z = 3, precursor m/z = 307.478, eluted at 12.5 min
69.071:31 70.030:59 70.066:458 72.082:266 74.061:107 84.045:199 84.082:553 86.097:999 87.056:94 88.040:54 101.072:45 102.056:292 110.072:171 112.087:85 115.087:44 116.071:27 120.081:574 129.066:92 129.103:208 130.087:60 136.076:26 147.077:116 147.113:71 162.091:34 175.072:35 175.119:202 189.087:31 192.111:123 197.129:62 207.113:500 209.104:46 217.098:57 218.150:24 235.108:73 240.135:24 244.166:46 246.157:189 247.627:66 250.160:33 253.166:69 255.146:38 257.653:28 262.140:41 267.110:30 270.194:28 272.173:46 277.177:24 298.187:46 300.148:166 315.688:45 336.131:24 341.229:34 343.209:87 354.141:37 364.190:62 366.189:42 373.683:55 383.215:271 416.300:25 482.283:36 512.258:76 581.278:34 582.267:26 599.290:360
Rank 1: SSFSQ[Deamidated]HAR
Confidence: secure
Alternatives: none in contention
Mods: deamidation on Q5 | Formula: C38H57N13O14 | Theoretical neutral mass: 919.4148 Da | Matched intensity: 33% | Cleavages seen: 6 of 7 | Protein: Prelamin-A/C (LMNA, P02545) | Species: Homo sapiens | Precursor neutral mass: 919.412 Da | Stretches of unproven order: none
Fragment assignments: imm(F) 120.081, y5 599.290, y3 383.215, y1 175.119, y2 246.157, imm(H) 110.072, y5²⁺ 300.148, y3²⁺ 192.111, a2 147.077, imm(R-NH3) 112.087, y4 512.258, y6²⁺ 373.683, y3-NH3 366.189, internal SQ[Deamidated]H 354.141, b2 175.072, y5-H2O 581.278, y5-NH3 582.267, internal SQ[Deamidated]H-H2O 336.131

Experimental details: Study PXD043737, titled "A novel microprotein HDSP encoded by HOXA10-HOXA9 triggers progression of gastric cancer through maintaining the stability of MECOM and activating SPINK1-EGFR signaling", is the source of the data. This one is from Homo sapiens. Peptides were generated by digestion with trypsin. Spectra from Q Exactive HF, fragmentation method HCD.